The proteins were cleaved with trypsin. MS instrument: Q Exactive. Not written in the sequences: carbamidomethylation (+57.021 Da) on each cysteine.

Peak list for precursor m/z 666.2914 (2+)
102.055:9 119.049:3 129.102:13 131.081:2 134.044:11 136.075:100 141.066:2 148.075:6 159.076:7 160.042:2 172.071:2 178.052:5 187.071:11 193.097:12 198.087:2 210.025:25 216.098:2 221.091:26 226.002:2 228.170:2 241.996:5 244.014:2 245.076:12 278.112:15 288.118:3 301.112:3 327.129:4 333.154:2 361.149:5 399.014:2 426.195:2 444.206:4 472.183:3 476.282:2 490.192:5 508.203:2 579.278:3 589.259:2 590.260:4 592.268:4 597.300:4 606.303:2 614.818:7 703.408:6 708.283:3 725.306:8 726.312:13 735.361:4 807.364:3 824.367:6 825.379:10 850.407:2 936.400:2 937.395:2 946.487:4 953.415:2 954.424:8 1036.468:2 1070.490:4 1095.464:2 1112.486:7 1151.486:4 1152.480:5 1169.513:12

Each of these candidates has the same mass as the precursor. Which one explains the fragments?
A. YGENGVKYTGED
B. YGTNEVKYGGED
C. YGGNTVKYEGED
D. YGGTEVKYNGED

Pick D, YGGTEVKYNGED.

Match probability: 0.99
Peak assignments:
* 102.055 = immonium E
* 131.081 = internal GT-CO
* 134.044 = y1
* 136.075 = immonium Y
* 141.066 = internal GT-H2O
* 159.076 = internal GT
* 172.071 = internal NG
* 187.071 = internal GE
* 193.097 = a2
* 198.087 = internal GGT-H2O
* 216.098 = internal GGT
* 221.091 = b2
* 228.170 = internal VK
* 245.076 = y2-H2O
* 278.112 = b3
* 288.118 = internal GTE
* 301.112 = internal NGE
* 361.149 = b4-H2O
* 490.192 = b5-H2O
* 508.203 = b5
* 589.259 = b6-H2O
* 708.283 = y6-NH3
* 725.306 = y6
* 735.361 = b7
* 824.367 = y7
* 936.400 = y8-NH3
* 937.395 = y8-NH3 iso1
* 953.415 = y8
* 1151.486 = y11-NH3
* 1152.480 = y11-NH3 iso1